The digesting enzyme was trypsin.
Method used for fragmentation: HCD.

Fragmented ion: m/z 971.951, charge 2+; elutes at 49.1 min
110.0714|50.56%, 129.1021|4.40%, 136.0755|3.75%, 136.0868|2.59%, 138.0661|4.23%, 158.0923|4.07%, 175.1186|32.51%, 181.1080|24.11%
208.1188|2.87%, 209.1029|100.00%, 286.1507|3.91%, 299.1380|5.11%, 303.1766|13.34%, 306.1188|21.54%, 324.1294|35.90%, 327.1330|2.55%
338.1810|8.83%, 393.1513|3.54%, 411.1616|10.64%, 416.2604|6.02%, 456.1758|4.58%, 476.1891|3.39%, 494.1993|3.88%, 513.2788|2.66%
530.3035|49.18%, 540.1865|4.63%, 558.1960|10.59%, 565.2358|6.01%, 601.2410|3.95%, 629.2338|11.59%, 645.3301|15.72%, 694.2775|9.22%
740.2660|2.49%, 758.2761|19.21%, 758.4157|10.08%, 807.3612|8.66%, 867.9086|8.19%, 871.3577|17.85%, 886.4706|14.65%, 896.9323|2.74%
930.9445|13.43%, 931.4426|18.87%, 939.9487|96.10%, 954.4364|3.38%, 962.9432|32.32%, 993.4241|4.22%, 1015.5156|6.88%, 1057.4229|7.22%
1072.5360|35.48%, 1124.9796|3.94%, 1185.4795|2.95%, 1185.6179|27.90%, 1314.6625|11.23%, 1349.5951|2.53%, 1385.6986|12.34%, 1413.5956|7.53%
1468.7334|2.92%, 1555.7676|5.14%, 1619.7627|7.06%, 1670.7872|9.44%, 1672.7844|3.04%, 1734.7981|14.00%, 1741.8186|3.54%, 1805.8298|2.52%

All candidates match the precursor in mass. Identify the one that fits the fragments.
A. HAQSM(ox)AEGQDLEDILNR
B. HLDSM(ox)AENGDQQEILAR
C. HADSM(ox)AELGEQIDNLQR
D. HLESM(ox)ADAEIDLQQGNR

Pick C, HADSM(ox)AELGEQIDNLQR. b and y ions matched: 5 for A, 2 for B, 25 for C and 4 for D.

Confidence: 0.99
Fragment annotation:
ion	m/z
y1+ +R	175.1186
y2+ +Q	303.1766
y3+ +L	416.2604
y4+ +N	530.3035
y5+ +D	645.3301
y6+ +I	758.4157
y7+ +Q	886.4706
y8+ +E	1015.5156
y9+ +G	1072.5360
y10+ +L	1185.6179
y11+ +E	1314.6625
y12+ +A	1385.6986
y14+ +SM(ox)	1619.7627
y15+ +D	1734.7981
y16+ +A	1805.8298
b2+ +HA	209.1029
b3+ +D	324.1294
b4+ +S	411.1616
b5+ +M(ox)	558.1960
b6+ +A	629.2338
b7+ +E	758.2761
b8+ +L	871.3577
b10+ +GE	1057.4229
b11+ +Q	1185.4795
b13+ +ID	1413.5956
y1-NH3+	158.0923
y2-NH3+	286.1507
y4-NH3+	513.2788
y13-CH4SO+	1468.7334
y14-CH4SO+	1555.7676
y15-CH4SO+	1670.7872
b3-H2O+	306.1188
b4-H2O+	393.1513
b5-CH4SO+	494.1993
b5-H2O+	540.1865
b6-CH4SO+	565.2358
b7-CH4SO+	694.2775
b7-H2O+	740.2660
b8-CH4SO+	807.3612
b10-CH4SO+	993.4241
b13-CH4SO+	1349.5951
a2+	181.1080
a6+	601.2410
prec-CH4SO++	939.9487
prec-H2O++	962.9432
immonium H	110.0714